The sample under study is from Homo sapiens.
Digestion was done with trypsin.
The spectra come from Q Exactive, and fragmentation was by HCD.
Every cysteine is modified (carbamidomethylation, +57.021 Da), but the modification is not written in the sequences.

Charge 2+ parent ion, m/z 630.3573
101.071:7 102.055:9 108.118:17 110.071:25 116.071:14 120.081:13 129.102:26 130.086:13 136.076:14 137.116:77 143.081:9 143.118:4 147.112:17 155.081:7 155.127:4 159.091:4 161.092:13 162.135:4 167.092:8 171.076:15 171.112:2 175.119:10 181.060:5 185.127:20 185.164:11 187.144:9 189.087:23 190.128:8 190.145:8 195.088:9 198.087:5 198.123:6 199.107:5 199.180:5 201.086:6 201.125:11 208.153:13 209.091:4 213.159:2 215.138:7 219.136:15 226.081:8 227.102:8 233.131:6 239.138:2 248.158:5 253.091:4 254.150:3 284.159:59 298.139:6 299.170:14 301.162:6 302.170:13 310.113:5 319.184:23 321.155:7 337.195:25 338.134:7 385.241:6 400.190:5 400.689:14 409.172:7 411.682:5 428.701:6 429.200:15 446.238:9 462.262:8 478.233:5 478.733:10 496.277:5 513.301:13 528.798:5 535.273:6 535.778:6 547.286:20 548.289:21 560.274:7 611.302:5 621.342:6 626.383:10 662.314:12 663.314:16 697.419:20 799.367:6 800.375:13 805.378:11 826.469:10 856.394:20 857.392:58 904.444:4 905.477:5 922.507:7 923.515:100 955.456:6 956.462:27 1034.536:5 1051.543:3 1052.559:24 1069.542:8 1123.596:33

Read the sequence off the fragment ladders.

A precursor at m/z 630.3573 with charge 2+ means a neutral mass of 1258.700 Da.

y ions: C-terminus first, starting mass water plus a proton (19.018):
y1 185.127: +166.109 = R(+10.01)
y3 385.241: +200.114 = maybe L/I + S, or T + V; order not shown
y4 513.301: +128.060 = Q
y5 626.383: +113.082 = L/I
y6 697.419: +71.036 = A
y7 826.469: +129.050 = E
y8 923.515: +97.046 = P
y9 1052.559: +129.044 = E
y10 1123.596: +71.037 = A
Mass difference, last y ion to MH+: 136.11 = K(+8.01)

b ions: N-terminus first, starting mass one proton (1.007):
b 208.153: +207.146 = a gap that this step does not resolve
b 337.195: +129.042 = E

Reading, N- to C-terminus: K[Label:13C(6)15N(2)]AEPEALQ<200.114>R[Label:13C(6)15N(4)] (unresolved stretches are given as masses). Mass does not tell L from I, so L stands for either.

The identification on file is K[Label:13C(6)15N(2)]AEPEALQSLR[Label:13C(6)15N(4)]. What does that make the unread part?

200.114 = SL (calculated 200.116)
Peptide mass: 1258.700 Da (calculated).

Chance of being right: 0.99
Identified fragments:
ion	m/z
y1	185.127
y3	385.241
y4	513.301
y5	626.383
y6	697.419
y7	826.469
y8	923.515
y8 2+	462.262
y9	1052.559
y10	1123.596
b2	208.153
b3	337.195
y4-NH3	496.277
b2-H2O	190.145
b3-H2O	319.184
int(AEP)	298.139
Q immonium	101.071
E immonium	102.055